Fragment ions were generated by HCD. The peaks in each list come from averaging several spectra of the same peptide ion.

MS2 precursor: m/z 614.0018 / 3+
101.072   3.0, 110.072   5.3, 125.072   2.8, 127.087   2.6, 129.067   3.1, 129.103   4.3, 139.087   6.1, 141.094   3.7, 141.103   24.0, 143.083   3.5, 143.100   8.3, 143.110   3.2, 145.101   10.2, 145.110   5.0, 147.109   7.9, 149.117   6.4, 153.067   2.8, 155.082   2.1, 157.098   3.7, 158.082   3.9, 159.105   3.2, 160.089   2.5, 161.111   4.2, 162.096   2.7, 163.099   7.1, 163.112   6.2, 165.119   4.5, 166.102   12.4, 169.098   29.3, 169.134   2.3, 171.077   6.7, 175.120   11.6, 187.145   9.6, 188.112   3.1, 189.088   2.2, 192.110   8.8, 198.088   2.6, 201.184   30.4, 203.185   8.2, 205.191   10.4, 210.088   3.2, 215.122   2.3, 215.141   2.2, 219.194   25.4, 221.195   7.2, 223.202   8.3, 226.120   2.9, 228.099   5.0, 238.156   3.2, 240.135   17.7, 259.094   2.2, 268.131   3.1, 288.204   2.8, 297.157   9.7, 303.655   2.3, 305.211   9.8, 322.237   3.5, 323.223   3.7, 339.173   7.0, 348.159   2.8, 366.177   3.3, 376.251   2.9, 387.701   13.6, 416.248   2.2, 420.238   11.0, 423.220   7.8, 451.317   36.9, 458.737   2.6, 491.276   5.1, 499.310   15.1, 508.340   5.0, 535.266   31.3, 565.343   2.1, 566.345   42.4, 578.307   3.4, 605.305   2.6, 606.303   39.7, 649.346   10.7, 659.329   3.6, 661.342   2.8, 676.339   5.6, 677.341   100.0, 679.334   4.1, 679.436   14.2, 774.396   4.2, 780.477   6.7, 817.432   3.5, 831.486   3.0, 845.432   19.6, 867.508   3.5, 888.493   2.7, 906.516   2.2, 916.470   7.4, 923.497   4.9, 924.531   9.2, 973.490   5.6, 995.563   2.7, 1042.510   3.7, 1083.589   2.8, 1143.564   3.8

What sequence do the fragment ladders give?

The 3+ precursor ion, m/z 614.0018, has neutral mass 1838.984 Da.

Stepping through the y ions from the C-terminus, beginning from water plus a proton (19.018):
y1 451.317: +432.299 = K(+304.21)
y2 566.345: +115.028 = D
y3 679.436: +113.091 = L/I
y4 780.477: +101.041 = T
y5 867.508: +87.031 = S
y6 924.531: +57.023 = G
y7 995.563: +71.032 = A
What is left from the last y ion to MH+: 844.43 = an open gap

Take a proton (1.007) as the start and read the b series from the N-terminus:
b1 420.238: +419.231 = D with the terminal +304.21
b2 535.266: +115.028 = D
b3 606.303: +71.037 = A
b4 677.341: +71.038 = A
b5 774.396: +97.055 = P
b6 845.432: +71.036 = A
b7 916.470: +71.038 = A
b8 973.490: +57.020 = G

Calculated mass 1838.984 Da; matched peptide [iTRAQ8plex]-DDAAPAAGSTLDK[iTRAQ8plex]. The mass differences alone cannot distinguish L from I.

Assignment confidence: 99%
Peak assignments: y1 at 451.317; y2 at 566.345; y3 at 679.436; y4 at 780.477; y5 at 867.508; y6 at 924.531; y7 at 995.563; b1 at 420.238; b2 at 535.266; b3 at 606.303; b4 at 677.341; b5 at 774.396; b6 at 845.432; b7 at 916.470; b8 at 973.490; y6-H2O at 906.516; b4-H2O at 659.329; b9-H2O at 1042.510; b10-H2O at 1143.564; a3 at 578.307; a4 at 649.346; a6 at 817.432; internal-AG-CO at 101.072; internal-AG at 129.067; internal-AP-CO at 141.103; internal-AA at 143.083; internal-AP at 169.098; internal-ST-H2O at 171.077; internal-TL-CO at 187.145; internal-ST at 189.088; internal-TL at 215.141; internal-AAP at 240.135; internal-PAAG at 297.157; cleaved tag at 305.211